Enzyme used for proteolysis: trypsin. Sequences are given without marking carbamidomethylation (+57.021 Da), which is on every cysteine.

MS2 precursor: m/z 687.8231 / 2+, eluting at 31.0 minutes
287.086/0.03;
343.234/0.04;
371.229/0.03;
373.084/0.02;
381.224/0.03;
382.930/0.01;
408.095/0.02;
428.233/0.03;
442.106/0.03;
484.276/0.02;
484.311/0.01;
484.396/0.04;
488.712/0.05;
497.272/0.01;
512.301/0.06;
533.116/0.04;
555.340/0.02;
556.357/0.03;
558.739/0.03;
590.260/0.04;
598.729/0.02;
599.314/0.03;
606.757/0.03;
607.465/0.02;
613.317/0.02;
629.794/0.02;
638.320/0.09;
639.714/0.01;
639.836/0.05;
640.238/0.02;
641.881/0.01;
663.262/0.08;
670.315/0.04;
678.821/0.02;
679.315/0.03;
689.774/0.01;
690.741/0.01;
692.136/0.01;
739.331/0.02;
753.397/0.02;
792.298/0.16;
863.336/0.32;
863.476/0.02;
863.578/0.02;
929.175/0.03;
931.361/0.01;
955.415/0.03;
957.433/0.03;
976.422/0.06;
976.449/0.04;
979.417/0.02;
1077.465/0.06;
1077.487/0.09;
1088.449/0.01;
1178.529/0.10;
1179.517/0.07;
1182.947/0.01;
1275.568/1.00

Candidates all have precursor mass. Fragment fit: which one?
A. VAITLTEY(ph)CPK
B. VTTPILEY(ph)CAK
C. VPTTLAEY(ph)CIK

The answer is C.

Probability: 99%
Peak annotations: 484.276 (int. PTTLA); 484.311 (a5+); 488.712 (y7++); 512.301 (b5+); 613.317 (int. PTTLAE); 663.262 (y4+); 678.821 (parent-H2O++); 679.315 (parent-NH3++); 792.298 (y5+); 863.336 (y6+); 955.415 (b8+); 976.422 (y7+); 1077.465 (y8+); 1178.529 (y9+); 1275.568 (y10+)